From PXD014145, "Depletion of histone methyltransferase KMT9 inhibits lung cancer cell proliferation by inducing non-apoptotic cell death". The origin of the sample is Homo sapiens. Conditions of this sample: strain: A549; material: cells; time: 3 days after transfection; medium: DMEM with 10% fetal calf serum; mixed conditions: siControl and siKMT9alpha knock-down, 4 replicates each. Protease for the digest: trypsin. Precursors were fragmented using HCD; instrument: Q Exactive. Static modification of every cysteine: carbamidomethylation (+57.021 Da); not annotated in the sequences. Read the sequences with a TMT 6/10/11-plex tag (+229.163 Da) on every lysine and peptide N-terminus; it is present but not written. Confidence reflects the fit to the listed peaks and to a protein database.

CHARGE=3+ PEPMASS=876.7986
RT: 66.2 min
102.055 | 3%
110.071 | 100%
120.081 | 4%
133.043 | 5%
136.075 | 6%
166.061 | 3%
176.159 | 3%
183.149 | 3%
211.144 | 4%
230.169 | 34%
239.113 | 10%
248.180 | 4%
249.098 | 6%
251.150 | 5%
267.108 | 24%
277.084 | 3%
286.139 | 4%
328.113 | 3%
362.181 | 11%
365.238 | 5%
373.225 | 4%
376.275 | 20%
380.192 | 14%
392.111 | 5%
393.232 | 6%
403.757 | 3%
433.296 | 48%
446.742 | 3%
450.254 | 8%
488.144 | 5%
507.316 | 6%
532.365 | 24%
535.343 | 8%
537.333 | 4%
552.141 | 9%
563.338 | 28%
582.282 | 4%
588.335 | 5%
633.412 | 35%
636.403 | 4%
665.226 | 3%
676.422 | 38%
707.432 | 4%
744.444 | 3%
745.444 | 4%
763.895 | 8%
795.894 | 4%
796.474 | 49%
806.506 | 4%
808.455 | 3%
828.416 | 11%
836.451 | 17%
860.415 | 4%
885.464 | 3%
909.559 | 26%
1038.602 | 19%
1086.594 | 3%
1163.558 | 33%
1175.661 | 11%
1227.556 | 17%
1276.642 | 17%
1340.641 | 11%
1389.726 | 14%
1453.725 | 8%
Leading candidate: YGIICM[Oxidation]EDLIHEIYTVGK
Confidence: near certain, 99%
Theoretical neutral mass: 2627.3745 Da
Bond coverage: 15 of 17
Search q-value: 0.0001
Source protein: Large ribosomal subunit protein uL30 (RPL7, P18124)
Position in protein: 182-199
Species: Homo sapiens
Precursor neutral mass: 2627.374 Da
Order not shown by the fragments: M6-D8
Fragment annotation: y1 376.28 | y2 433.30 | y3 532.37 | y4 633.41 | y5 796.47 | y6 909.56 | y7 1038.60 | y8 1175.66 | y8(2+) 588.34 | b1 393.23 | b2 450.25 | b3 563.34 | b4 676.42 | b5 836.45 | b8 1227.56 | b9 1340.64 | b10 1453.73 | b11(2+) 795.89 | b12(2+) 860.42 | b8-CH4SO 1163.56 | b9-CH4SO 1276.64 | b10-CH4SO 1389.73 | a1 365.24 | a3 535.34 | a5 808.46 | int. HE-CO 239.11 | int. HE-H2O 249.10 | int. IH 251.15 | int. HE 267.11 | int. M[Oxidation]E 277.08 | int. IHE-H2O 362.18 | int. IHE 380.19 | int. M[Oxidation]ED 392.11 | int. CM[Oxidation]ED 552.14 | imm E 102.06 | imm H 110.07 | imm C(cam) 133.04 | imm Y 136.08 | whole tag 230.17